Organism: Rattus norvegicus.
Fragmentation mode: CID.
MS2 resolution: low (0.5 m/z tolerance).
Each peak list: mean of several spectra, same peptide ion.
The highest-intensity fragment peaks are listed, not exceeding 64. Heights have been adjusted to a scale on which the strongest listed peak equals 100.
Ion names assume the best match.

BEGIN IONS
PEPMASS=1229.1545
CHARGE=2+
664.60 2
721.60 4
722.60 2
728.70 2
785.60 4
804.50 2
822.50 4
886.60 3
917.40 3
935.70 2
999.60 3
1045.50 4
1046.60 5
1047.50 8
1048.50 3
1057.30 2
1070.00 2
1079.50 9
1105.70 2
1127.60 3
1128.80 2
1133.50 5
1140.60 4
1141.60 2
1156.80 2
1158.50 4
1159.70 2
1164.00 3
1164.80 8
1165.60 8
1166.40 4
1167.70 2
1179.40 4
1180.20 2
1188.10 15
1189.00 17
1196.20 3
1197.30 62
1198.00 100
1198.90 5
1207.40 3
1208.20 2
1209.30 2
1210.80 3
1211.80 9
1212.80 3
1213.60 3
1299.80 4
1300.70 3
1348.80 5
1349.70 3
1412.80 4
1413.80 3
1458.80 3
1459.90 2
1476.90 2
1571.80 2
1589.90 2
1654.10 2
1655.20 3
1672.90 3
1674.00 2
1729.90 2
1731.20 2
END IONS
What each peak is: 785.60 -> y7 | 886.60 -> y8 | 999.60 -> y9 | 1127.60 -> y10 | 1299.80 -> y12 | 1412.80 -> y13 | 1079.50 -> y20^2 | 1165.60 -> y22^2 | 917.40 -> b9 | 1045.50 -> b10 | 1158.50 -> b11 | 1458.80 -> b14 | 1571.80 -> b15 | 1672.90 -> b16 | 1729.90 -> b17 | 1210.80 -> y11-H2O | 1140.60 -> b11-H2O | 1211.80 -> b12-H2O or y11-NH3 | 1159.70 -> b11 iso1 | 1300.70 -> y12 iso1 | 1413.80 -> y13 iso1 | 1459.90 -> b14 iso1 | 1674.00 -> b16 iso1
What it could be:
  KGDSSAEELKLATQLTGPVM[+15.9949]PIR 99%
Matched intensity: 22%
Bond coverage: 10 of 22
Order not shown by the fragments: G2-D3, S4-L9, A12-T13, P18-R23